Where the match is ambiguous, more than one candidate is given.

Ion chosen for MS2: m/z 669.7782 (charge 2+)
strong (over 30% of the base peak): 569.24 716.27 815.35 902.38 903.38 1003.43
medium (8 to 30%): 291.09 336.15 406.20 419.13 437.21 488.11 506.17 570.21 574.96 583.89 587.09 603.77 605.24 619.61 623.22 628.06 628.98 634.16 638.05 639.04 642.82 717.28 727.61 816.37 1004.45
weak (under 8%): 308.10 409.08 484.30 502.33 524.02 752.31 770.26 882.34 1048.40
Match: N[+0.9840]GYTSVM[+15.9949]YDGSK
Est. probability: 99%
Formula: C56H83N13O23S
Monoisotopic mass: 1337.5445 Da
Error: -2.0 ppm
Share of listed intensity explained: 77%
Protein match: Fructose-bisphosphate aldolase (fba, Q602D6)
Location: 98-109
Species: Mesomycoplasma hyopneumoniae
Measured neutral mass: 1337.542 Da
Peak labels:
291.09 y3
308.10 a3
336.15 b3
406.20 y4
409.08 a4
419.13 b4-H2O
437.21 b4
502.33 y9 2+
506.17 b5-H2O
569.24 y5
570.21 y5 iso1
583.89 y10 2+
605.24 b6-H2O
623.22 b6
716.27 y6
717.28 y6 iso1
752.31 b7-H2O
770.26 b7
815.35 y7
816.37 y7 iso1
902.38 y8
903.38 y8 iso1
1003.43 y9
1004.45 y9 iso1
1048.40 b9

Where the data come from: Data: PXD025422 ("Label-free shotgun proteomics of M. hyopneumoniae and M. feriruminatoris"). The study covers Mesomycoplasma hyopneumoniae 232 and Mycoplasma feriruminatoris. The sample: strain: 232; material: cells; medium: Hayflick medium without glucose with 0.5% sodium pyruvate; time: 48 h growth. Protease used: trypsin. The spectra come from LTQ Orbitrap Velos, and fragmentation was by CID. Fragments were measured at unit resolution, so match them within 0.5 m/z.